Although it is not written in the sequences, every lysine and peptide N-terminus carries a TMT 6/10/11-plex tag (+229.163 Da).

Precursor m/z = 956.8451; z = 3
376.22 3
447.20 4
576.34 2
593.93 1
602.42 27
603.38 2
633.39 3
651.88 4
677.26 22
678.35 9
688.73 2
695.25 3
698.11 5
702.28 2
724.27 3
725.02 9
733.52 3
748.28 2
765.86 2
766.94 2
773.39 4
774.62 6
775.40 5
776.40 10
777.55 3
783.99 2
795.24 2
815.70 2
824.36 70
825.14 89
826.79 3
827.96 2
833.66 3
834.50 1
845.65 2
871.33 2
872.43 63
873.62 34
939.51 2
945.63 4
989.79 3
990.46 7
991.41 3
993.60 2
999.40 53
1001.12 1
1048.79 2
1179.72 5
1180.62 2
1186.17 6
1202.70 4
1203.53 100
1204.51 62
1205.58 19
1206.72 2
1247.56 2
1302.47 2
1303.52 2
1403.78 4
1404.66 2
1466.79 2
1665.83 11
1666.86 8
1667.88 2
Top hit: LSETIVPPINTATVPDNEDGEAK (firm, 99%)
Modifications: only the fixed ones | Molecular formula: C119[13C]8H208N28[15N]2O44 | Precursor error: -1.2 ppm | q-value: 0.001 | Protein's organism: Homo sapiens | Measured neutral mass: 2867.513 Da | Order taken from the database: L1-I5, P7-I9, N10-T11, P15-D16, N17-E18, G20-E21
Fragment annotation:
1203.53 y9
824.36 b14-H2O 2+
872.43 b6
1204.51 y9 13C
999.40 y17 2+
873.62 b6 13C
602.42 y9 2+
1665.83 b14
1666.86 b14 13C
698.11 b11 2+
1179.72 b9
1202.70 b21-H2O 2+
447.20 y2
773.39 b5
1403.78 y11
651.88 y10 2+
376.22 y1
833.66 b14 2+
724.27 b12-H2O 2+
733.52 b12 2+
633.39 y4
748.28 y5
939.51 b16 2+
1180.62 b9 13C
1404.66 y11 13C
783.99 b13 2+

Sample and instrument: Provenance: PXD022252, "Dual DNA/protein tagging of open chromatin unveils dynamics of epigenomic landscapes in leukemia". The sample was sourced from Homo sapiens. Biotin-labelled nuclear lysates enriched on streptavidin beads, on-bead LysC/trypsin digestion, TMT labelling, pooling, basic reversed-phase fractionation into 24 fractions; nanoLC on Accucore C18, Orbitrap Fusion with SPS-MS3 TMT quantification. Sample details: material: nuclear lysate; extract: streptavidin enrichment of biotin-tagged chromatin proteins. Digestion of the proteins employed trypsin. MS instrument: LTQ Orbitrap | fragmentation: CID. Low-resolution MS/MS; allow 0.5 m/z on fragment masses.